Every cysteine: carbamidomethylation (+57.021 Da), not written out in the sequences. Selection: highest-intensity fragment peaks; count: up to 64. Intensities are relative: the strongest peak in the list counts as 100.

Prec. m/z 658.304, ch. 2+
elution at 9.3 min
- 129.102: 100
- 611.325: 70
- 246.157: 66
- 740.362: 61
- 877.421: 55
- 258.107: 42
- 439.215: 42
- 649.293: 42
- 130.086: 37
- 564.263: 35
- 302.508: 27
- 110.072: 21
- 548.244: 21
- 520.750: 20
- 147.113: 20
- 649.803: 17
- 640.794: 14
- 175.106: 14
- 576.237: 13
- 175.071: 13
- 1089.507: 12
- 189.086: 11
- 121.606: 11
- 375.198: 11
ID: STSYHEHVEAR
How sure: 99%
Molecular formula: C55H82N18O20
Theoretical neutral mass: 1314.5953 Da
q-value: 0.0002
Observed mass: 1314.593 Da
Order taken from the database: S1-T2, H7-V8, A10-R11
Fragment assignments:
246.157	y2
375.198	y3
611.325	y5
740.362	y6
877.421	y7
439.215	y7^2
520.750	y8^2
564.263	y9^2
189.086	b2
576.237	b5
258.107	b3-H2O
548.244	a5
649.293	p-H2O^2
110.072	H immonium

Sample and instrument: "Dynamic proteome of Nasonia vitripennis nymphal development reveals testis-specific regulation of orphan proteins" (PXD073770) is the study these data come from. Derived from Nasonia vitripennis. Proteins were proteolysed with trypsin. Instrument: Q Exactive HF.